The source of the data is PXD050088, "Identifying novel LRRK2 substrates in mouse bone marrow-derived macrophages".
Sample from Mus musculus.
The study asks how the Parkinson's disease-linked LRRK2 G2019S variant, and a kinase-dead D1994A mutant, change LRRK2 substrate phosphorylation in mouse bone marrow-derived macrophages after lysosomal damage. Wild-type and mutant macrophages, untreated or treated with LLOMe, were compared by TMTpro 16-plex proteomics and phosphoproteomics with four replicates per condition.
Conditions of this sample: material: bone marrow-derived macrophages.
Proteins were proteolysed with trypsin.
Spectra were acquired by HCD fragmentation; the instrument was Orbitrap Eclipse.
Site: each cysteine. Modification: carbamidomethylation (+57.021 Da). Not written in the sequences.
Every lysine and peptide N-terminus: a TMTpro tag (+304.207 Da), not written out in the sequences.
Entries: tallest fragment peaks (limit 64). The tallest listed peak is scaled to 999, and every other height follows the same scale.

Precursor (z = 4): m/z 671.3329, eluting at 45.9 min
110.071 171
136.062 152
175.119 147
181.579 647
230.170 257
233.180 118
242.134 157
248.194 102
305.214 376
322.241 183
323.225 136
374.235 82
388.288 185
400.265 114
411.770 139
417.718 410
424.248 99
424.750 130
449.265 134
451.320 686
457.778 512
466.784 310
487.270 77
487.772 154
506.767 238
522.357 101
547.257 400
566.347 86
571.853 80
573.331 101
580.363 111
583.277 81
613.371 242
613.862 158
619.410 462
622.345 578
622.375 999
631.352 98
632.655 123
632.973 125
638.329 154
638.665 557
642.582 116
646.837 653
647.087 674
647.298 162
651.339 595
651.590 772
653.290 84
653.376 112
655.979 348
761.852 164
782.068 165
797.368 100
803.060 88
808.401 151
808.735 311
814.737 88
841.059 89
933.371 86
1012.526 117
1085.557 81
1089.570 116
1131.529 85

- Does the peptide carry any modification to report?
  Yes, it has phosphorylation on S15.

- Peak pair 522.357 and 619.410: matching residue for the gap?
  A residue mass of 97.053, that of proline (P), matches the observed gap of 97.053.

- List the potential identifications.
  {"EREDSGDAETQAFRS(+79.97)PAK": "very high, 99%"}

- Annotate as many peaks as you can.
  y1	451.320
y2	522.357
y3	619.410
y6	1089.570
b4 2+	417.718
b7 2+	547.257
b9 2+	647.298
b11 2+	761.852
b12 2+	797.368
b14 3+	632.973
b2-NH3	573.331
prec-H3PO4 4+	646.837
whole tag	305.214
prec-H3PO4 4+ isotope	647.087

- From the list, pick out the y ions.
  y1, y2, y3 and y6.

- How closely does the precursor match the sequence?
  The m/z should be 671.3309 in theory, so the error is +3.0 ppm.

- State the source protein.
  Bromodomain-containing protein 7 (Brd7, O88665), residues 275 to 292.